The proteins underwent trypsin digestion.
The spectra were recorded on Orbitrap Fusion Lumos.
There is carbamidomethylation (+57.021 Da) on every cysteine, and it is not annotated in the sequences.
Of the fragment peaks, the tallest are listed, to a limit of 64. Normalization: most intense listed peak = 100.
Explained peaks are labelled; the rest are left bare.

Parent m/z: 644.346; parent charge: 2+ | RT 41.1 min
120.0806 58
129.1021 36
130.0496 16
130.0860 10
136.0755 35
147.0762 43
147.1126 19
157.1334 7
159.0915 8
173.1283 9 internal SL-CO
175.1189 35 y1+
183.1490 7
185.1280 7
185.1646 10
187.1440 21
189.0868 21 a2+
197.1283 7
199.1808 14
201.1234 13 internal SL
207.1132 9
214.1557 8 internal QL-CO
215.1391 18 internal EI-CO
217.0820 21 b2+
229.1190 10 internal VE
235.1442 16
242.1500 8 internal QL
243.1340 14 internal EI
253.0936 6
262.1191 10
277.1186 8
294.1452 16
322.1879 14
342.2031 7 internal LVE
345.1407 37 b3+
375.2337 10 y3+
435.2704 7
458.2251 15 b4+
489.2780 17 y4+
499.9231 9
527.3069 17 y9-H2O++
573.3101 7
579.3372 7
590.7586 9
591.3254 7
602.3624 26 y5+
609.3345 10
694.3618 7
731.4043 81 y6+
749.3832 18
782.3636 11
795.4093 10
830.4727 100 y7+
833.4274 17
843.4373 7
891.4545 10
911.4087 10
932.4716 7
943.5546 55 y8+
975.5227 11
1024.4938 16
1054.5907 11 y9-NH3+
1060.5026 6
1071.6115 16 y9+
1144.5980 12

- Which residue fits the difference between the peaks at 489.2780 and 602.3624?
  A difference of 113.0844 is observed; it matches leucine or isoleucine (L/I), residue mass 113.0841.

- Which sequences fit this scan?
  SEQLVEINSLR
Assignment confidence: very likely

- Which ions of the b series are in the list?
  b2, b3 and b4.

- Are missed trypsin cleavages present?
  None were missed.

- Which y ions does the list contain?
  y1, y3, y4, y5, y6, y7, y8 and y9.

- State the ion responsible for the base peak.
  Peak at m/z 830.4727, assigned y7+: the last 7 residues (VEINSLR), charge 1+.